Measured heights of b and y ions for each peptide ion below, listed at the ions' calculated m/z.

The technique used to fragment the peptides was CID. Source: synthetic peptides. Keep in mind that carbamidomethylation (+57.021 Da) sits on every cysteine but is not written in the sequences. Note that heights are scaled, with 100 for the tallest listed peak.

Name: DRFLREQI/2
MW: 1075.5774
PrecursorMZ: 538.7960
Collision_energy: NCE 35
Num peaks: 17
260.160 1 y2
272.135 2 b2
273.156 1 y4^2
344.698 2 b5^2
389.203 1 y3
403.232 1 y6^2
409.219 6 b6^2
419.204 1 b3
473.249 8 b7^2
481.283 100 y7^2
532.288 2 b4
545.304 1 y4
658.388 2 y5
688.389 1 b5
805.457 7 y6
817.432 1 b6
945.490 1 b7

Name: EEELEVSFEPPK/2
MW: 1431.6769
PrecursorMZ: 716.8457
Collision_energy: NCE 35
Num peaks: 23
244.166 12 y2
259.092 3 b2
341.218 100 y3
388.135 6 b3
402.219 1 y7^2
470.261 36 y4
501.219 5 b4
523.282 5 y9^2
587.803 8 y10^2
617.329 46 y5
630.262 29 b5
652.324 2 y11^2
704.361 74 y6
729.330 9 b6
803.430 69 y7
816.362 18 b7
932.472 48 y8
963.431 15 b8
1045.556 17 y9
1092.473 58 b9
1174.599 18 y10
1189.526 3 b10
1286.579 2 b11

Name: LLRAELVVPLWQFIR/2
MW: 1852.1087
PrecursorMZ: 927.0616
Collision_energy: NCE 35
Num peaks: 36
288.203 2 y2
383.277 17 b3
398.258 2 b7^2
435.271 4 y3
447.792 1 b8^2
454.314 6 b4
480.277 2 y7^2
496.319 2 b9^2
563.330 6 y4
579.345 1 y9^2
583.356 44 b5
645.900 5 b11^2
696.440 10 b6
700.408 1 y11^2
709.930 4 b12^2
749.409 13 y5
783.464 9 b13^2
795.509 35 b7
813.978 19 y13^2
840.006 2 b14^2
862.493 8 y6
870.520 9 y14^2
894.577 96 b8
959.546 100 y7
991.630 3 b9
1058.615 59 y8
1104.714 22 b10
1157.683 42 y9
1270.767 75 y10
1290.793 16 b11
1399.810 15 y11
1418.852 13 b12
1470.847 48 y12
1565.920 10 b13
1626.948 1 y13
1679.004 19 b14

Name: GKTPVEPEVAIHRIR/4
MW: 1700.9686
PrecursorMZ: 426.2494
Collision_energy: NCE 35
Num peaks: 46
144.089 1 b3^2
144.605 1 y2^2
175.119 1 y1
186.124 2 b2
192.616 1 b4^2
194.459 1 y4^3
232.154 1 y5^3
242.150 3 b5^2
255.833 1 y6^3
287.171 1 b3
288.856 1 y7^3
291.185 1 y4^2
306.671 13 b6^2
331.870 1 y8^3
347.727 1 y5^2
355.198 1 b7^2
364.221 100 y9^3
383.246 2 y6^2
384.224 3 b4
407.235 2 y10^3
419.719 2 b8^2
420.231 2 b12^3
432.780 2 y7^2
440.258 1 y11^3
444.304 1 y3
469.253 1 b9^2
472.265 3 b13^3
472.609 3 y12^3
483.293 4 b5
497.301 3 y8^2
504.772 2 b10^2
506.291 4 y13^3
509.960 1 b14^3
545.828 56 y9^2
548.990 1 y14^3
561.314 1 b11^2
581.363 1 y4
610.349 7 y10^2
612.335 9 b6
629.843 1 b12^2
659.883 1 y11^2
694.447 1 y5
708.410 1 y12^2
709.388 1 b7
765.484 1 y6
838.430 1 b8

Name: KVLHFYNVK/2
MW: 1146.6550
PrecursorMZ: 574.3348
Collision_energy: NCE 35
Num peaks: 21
228.171 9 b2
246.181 9 y2
262.147 1 y4^2
313.195 5 b5^2
341.255 16 b3
360.224 12 y3
404.211 38 y6^2
451.748 21 b7^2
460.753 73 y7^2
478.314 42 b4
501.282 36 b8^2
510.287 89 y8^2
523.287 35 y4
625.382 16 b5
670.356 76 y5
788.445 13 b6
807.415 92 y6
902.488 19 b7
920.499 100 y7
1001.557 60 b8
1019.567 42 y8

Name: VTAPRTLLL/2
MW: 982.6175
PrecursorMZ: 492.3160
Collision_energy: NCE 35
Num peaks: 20
201.123 33 b2
245.186 23 y2
272.160 4 b3
313.685 1 b6^2
356.739 5 y6^2
358.270 1 y3
369.213 2 b4
370.227 7 b7^2
392.258 40 y7^2
426.769 81 b8^2
442.782 12 y8^2
459.318 1 y4
525.314 3 b5
615.419 2 y5
626.362 2 b6
712.472 88 y6
739.446 39 b7
783.509 100 y7
852.530 61 b8
884.556 10 y8

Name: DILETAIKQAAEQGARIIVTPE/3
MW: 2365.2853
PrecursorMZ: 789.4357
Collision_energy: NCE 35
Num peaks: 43
229.118 1 b2
245.113 12 y2
342.202 2 b3
346.161 11 y3
414.253 2 y7^2
445.229 4 y4
471.245 2 b4
478.282 1 y9^2
542.306 3 b10^2
542.311 3 y10^2
558.313 4 y5
572.293 1 b5
642.346 17 b12^2
642.351 17 y12^2
643.330 7 b6
671.397 6 y6
706.375 16 b13^2
734.886 7 b14^2
756.414 15 b7
770.404 39 b15^2
827.499 6 y7
848.455 6 b16^2
862.489 3 y16^2
884.509 5 b8
898.536 5 y8
904.997 22 b17^2
948.531 10 y18^2
955.557 4 y9
961.539 23 b18^2
1011.073 93 b19^2
1013.052 20 y19^2
1061.597 100 b20^2
1069.594 20 y20^2
1083.604 3 b10
1083.616 3 y10
1110.123 26 b21^2
1154.642 2 b11
1212.658 1 y11
1283.684 3 b12
1283.695 3 y12
1354.733 1 y13
1411.743 1 b13
1468.764 1 b14

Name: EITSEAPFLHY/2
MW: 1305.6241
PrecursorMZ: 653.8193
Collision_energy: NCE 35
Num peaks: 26
182.081 1 y1
243.134 6 b2
319.140 9 y2
338.676 1 y5^2
344.182 4 b3
374.195 1 y6^2
431.214 1 b4
432.224 2 y3
438.716 1 y7^2
482.232 2 y8^2
532.756 21 y9^2
560.256 11 b5
563.282 6 b10^2
579.293 4 y4
589.298 1 y10^2
631.293 18 b6
676.345 100 y5
728.346 1 b7
747.382 72 y6
875.415 1 b8
876.425 15 y7
963.457 20 y8
988.499 3 b9
1064.505 28 y9
1125.557 1 b10
1177.589 1 y10

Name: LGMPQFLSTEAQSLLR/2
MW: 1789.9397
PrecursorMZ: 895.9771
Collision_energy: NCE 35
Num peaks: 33
288.203 1 y2
302.153 1 b3
399.206 1 b4
401.287 2 y3
459.256 1 y8^2
488.319 7 y4
527.265 2 b5
559.314 1 y10^2
616.378 5 y5
632.848 1 y11^2
674.333 7 b6
687.415 11 y6
696.878 1 y12^2
745.404 100 y13^2
787.417 13 b7
810.924 13 y14^2
816.457 9 y7
839.435 1 y15^2
874.449 3 b8
917.505 13 y8
975.497 1 b9
1004.537 41 y9
1104.539 3 b10
1117.621 19 y10
1175.577 2 b11
1264.690 15 y11
1303.635 3 b12
1390.667 1 b13
1392.748 2 y12
1489.801 5 y13
1503.751 1 b14
1616.835 2 b15
1677.863 1 y15

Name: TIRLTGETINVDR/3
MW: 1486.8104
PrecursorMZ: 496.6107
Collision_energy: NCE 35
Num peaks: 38
175.119 6 y1
186.124 1 b3^2
195.111 1 y3^2
215.139 7 b2
242.666 1 b4^2
252.132 3 y4^2
290.146 9 y2
293.190 1 b5^2
308.674 9 y5^2
321.700 1 b6^2
359.198 10 y6^2
371.240 4 b3
386.222 4 b7^2
389.214 18 y3
423.719 1 y7^2
436.745 16 b8^2
452.230 3 y8^2
484.324 100 b4
493.287 1 b9^2
502.754 1 y9^2
503.257 89 y4
550.309 13 b10^2
559.296 1 y10^2
585.372 5 b5
599.843 6 b11^2
616.341 16 y5
637.347 7 y11^2
642.393 2 b6
657.357 2 b12^2
693.889 2 y12^2
717.389 6 y6
771.436 15 b7
846.432 1 y7
872.484 18 b8
903.453 1 y8
985.568 2 b9
1004.501 1 y9
1099.611 1 b10

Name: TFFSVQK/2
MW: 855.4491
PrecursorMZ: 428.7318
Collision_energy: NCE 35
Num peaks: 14
147.113 1 y1
231.140 1 y4^2
249.123 35 b2
275.171 1 y2
304.674 1 y5^2
374.240 1 y3
378.208 1 y6^2
396.192 3 b3
461.272 7 y4
483.224 1 b4
582.292 1 b5
608.340 100 y5
710.351 2 b6
755.409 1 y6

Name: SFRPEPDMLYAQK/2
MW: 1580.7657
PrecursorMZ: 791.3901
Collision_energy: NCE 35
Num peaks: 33
235.108 2 b2
275.171 8 y2
346.208 21 y3
377.202 1 y6^2
391.209 25 b3
415.196 3 b7^2
480.716 6 b8^2
483.242 1 y8^2
488.262 4 b4
509.272 31 y4
537.258 23 b9^2
596.289 4 y10^2
617.304 55 b5
618.790 33 b10^2
622.356 11 y5
654.308 22 b11^2
674.340 9 y11^2
714.357 3 b6
718.337 12 b12^2
747.874 10 y12^2
753.396 77 y6
829.384 100 b7
868.423 2 y7
960.424 30 b8
965.476 46 y8
1073.508 93 b9
1094.519 2 y9
1191.571 53 y10
1236.572 71 b10
1307.609 71 b11
1347.673 1 y11
1435.667 50 b12
1494.741 1 y12

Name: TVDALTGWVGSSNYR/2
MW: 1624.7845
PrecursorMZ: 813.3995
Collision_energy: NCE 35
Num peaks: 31
316.150 4 b3
338.182 5 y2
387.187 4 b4
452.225 10 y3
484.733 1 y8^2
500.271 5 b5
513.244 1 y9^2
539.257 20 y4
563.767 1 y10^2
601.319 8 b6
620.309 1 y11^2
626.289 28 y5
655.828 1 y12^2
658.341 6 b7
683.311 100 y6
713.341 10 y13^2
762.876 1 y14^2
782.379 55 y7
844.420 17 b8
943.488 36 b9
968.458 21 y8
1000.510 15 b10
1025.480 56 y9
1087.542 9 b11
1126.528 48 y10
1174.574 3 b12
1239.612 7 y11
1288.617 4 b13
1310.649 3 y12
1425.676 4 y13
1451.680 4 b14

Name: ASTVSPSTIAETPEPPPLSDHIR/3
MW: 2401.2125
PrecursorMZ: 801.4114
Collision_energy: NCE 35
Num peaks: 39
260.124 1 b3
288.203 1 y2
314.164 1 y5^2
359.193 2 b4
419.233 1 y7^2
425.262 1 y3
446.225 3 b5
516.285 14 y9^2
540.289 1 y4
543.277 1 b6
580.807 1 y10^2
627.321 1 y5
629.333 8 y11^2
630.309 1 b7
679.857 5 y12^2
731.357 3 b8
740.405 3 y6
744.378 15 y13^2
779.897 12 y14^2
836.439 1 y15^2
837.458 1 y7
844.441 5 b9
886.963 2 y16^2
915.478 2 b10
930.479 3 y17^2
934.510 1 y8
979.005 79 y18^2
1022.521 100 y19^2
1031.563 3 y9
1044.521 2 b11
1058.016 1 b21^2
1072.055 22 y20^2
1114.558 1 b22^2
1122.579 13 y21^2
1145.568 2 b12
1166.095 1 y22^2
1257.659 2 y11
1371.664 1 b14
1775.906 1 b18